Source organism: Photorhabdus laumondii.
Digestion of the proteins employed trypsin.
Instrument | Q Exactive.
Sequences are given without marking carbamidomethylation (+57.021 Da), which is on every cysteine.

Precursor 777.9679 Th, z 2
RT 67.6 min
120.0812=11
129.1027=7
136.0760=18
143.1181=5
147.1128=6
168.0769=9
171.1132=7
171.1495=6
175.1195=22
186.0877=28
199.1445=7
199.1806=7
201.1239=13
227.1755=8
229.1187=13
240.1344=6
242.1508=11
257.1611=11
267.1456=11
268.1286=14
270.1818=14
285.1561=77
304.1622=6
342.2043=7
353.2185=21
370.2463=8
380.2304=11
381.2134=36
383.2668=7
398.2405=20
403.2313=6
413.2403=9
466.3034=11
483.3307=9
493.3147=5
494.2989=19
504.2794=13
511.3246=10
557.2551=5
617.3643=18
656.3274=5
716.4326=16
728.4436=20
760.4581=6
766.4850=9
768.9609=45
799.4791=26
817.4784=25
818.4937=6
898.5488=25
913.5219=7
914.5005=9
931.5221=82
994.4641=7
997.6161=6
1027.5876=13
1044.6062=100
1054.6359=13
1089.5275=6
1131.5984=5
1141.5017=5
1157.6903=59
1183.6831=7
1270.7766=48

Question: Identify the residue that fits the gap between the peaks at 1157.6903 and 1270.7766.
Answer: The separation is 113.0863, consistent with leucine or isoleucine (L/I) at residue mass 113.0841.

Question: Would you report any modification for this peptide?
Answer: Modifications to report: none.

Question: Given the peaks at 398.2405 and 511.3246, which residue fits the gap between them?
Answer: Subtraction gives 113.0841, which matches the residue mass of leucine or isoleucine (L/I) (113.0841).

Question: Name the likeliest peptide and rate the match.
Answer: {"QGVLLLNTVLTVER": "99%"}

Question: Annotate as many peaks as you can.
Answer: 1044.6062 is y9 | 931.5221 is y8 | 285.1561 is b3 | 1157.6903 is y10 | 1270.7766 is y11 | 768.9609 is precursor-18(2+) | 381.2134 is b4-17 | 186.0877 is b2 | 817.4784 is y7 | 175.1195 is y1 | 398.2405 is b4 | 494.2989 is b5-17 | 617.3643 is y5 | 716.4326 is y6 | 268.1286 is b3-17 | 270.1818 is internal-GVL | 201.1239 is internal-TV | 229.1187 is internal-VE | 504.2794 is y4 | 1027.5876 is y9-17 | 380.2304 is b4-18 | 267.1456 is b3-18 | 257.1611 is a3 | 511.3246 is b5 | 914.5005 is y8-17 | 483.3307 is a5 | 168.0769 is b2-18 | 370.2463 is a4 | 227.1755 is internal-LL | 383.2668 is internal-GVLL | 199.1806 is internal-LL-28 | 818.4937 is y7 isotope | 304.1622 is y2 | 403.2313 is y3 | 493.3147 is b5-18

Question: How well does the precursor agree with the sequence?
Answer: The m/z calculates to 777.9643, so the error is +4.6 ppm.